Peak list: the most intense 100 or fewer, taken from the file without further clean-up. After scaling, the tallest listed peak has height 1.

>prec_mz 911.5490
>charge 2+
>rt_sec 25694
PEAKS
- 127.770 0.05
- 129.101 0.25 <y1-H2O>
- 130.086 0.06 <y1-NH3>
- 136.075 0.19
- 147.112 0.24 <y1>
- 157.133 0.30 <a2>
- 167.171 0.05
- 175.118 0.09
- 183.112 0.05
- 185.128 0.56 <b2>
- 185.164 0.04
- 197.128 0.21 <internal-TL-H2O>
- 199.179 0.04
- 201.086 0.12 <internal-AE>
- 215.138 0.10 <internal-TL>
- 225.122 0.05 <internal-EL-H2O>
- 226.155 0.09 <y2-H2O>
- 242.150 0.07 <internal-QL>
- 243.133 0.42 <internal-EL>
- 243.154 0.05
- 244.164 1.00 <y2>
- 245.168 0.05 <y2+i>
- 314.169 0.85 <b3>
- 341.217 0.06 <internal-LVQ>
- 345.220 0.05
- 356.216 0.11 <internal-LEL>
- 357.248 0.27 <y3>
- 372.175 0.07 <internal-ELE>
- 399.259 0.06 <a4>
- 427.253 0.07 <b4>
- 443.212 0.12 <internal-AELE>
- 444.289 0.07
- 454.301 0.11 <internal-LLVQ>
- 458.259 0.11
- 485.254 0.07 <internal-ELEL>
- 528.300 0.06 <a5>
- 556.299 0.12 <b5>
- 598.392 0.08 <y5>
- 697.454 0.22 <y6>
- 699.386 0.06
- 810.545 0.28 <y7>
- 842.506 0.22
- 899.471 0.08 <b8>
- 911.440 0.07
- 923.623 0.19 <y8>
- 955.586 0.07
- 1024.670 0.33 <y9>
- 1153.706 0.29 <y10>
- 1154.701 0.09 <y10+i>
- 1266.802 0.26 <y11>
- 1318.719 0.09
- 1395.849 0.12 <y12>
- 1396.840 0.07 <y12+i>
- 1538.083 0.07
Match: IAELELETLLVQLLPK [confident]
Mods: none
Formula: C85H148N18O25
Calculated mass: 1821.0863 Da
Explained intensity: 85%
Backbone bonds with an ion: 13 of 15
Protein match: Cytochrome P450 (TRIADDRAFT_56947, B3RX03)
Location: 457-472
Neutral mass: 1821.083 Da
Order not fixed by the main ion series: I1-A2, Q12-L13

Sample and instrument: Taxonomy: Trichoplax sp. H2. The sample: material: whole animals. Proteolysis: trypsin. Instrument: Q Exactive; fragmentation: HCD.